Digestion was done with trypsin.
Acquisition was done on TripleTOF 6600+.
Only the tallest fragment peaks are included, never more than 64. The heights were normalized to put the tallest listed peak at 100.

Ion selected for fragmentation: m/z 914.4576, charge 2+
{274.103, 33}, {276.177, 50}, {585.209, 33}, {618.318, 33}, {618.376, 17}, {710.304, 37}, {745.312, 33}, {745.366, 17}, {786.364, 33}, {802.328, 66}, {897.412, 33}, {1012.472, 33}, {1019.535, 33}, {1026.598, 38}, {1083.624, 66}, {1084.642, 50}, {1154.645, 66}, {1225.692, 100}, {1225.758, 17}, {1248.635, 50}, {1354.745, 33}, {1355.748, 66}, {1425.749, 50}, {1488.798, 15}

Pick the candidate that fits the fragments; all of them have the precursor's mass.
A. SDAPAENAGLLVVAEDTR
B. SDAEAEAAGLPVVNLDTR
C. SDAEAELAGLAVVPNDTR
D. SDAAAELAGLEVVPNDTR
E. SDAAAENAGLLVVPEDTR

The answer is B. The matched b and y ions number 1 for A, 11 for B, 4 for C, 2 for D and 1 for E.

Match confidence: 99%
Interpreted peaks: y5 (618.318), y9 (1026.598), y10 (1083.624), y11 (1154.645), y12 (1225.692), y13 (1354.745), y14 (1425.749), b3 (274.103), b8 (745.312), b9 (802.328), b11 (1012.472), b6-H2O (585.209), b10-H2O (897.412)